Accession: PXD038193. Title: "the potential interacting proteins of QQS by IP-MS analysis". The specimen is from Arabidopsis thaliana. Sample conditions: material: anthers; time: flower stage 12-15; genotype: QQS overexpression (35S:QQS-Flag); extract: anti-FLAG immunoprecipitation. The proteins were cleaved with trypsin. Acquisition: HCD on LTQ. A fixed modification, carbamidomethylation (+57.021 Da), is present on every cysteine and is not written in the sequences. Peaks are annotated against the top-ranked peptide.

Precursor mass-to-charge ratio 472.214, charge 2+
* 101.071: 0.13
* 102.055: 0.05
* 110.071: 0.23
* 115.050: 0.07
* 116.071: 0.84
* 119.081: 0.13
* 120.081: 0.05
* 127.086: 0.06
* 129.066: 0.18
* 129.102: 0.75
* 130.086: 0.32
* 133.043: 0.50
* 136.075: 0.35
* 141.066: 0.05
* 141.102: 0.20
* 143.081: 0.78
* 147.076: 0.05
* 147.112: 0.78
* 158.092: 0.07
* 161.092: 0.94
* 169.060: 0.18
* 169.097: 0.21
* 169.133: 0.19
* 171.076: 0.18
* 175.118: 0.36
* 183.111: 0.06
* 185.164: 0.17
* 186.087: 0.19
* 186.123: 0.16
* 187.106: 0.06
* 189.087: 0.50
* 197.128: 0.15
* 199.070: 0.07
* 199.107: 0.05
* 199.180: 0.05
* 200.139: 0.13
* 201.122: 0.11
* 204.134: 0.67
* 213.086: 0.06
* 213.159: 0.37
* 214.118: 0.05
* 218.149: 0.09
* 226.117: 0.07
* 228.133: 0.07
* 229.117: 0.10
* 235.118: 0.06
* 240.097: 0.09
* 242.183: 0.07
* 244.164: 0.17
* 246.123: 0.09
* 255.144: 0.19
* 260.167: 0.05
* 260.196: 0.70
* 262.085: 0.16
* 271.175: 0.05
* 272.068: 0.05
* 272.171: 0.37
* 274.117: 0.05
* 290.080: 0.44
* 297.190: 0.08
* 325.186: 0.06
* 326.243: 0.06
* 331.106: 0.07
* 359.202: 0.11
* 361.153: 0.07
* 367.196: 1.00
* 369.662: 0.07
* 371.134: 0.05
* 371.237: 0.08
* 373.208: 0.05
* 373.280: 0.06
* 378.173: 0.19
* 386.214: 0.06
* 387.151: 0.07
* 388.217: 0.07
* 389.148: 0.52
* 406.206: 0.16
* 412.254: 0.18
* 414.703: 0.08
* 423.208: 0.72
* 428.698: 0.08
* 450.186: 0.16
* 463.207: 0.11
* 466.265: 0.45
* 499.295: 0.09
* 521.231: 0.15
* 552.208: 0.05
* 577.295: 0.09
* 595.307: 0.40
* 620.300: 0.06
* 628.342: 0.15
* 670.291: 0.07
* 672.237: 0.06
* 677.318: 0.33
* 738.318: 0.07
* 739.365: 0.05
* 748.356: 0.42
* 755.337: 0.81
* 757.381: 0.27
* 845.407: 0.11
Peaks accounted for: 367.196 -> y3+, 161.092 -> a2+, 755.337 -> y6+, 147.112 -> y1+, 129.102 -> y1-H2O+, 204.134 -> y2+, 389.148 -> int CEV, 133.043 -> imm. C(cam), 189.087 -> b2+, 466.265 -> y4+, 595.307 -> y5+, 136.075 -> imm. Y, 130.086 -> y1-NH3+, 378.173 -> y6++, 171.076 -> b2-H2O+, 186.123 -> y2-H2O+, 463.207 -> precursor-H2O++, 577.295 -> y5-H2O+, 428.698 -> y7++, 331.106 -> b3-H2O+, 738.318 -> y6-NH3+, 369.662 -> y6-NH3++, 187.106 -> y2-NH3+, 552.208 -> int CEVY, 102.055 -> imm. E
ID: STCEVYGK
Confidence: high
Next best: none close
Chemical formula: C39H62N10O15S; Cleavages seen: 7 of 7; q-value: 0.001; Neutral mass: 942.413 Da; Termini: one end was not made by the enzyme; Order taken from the database: none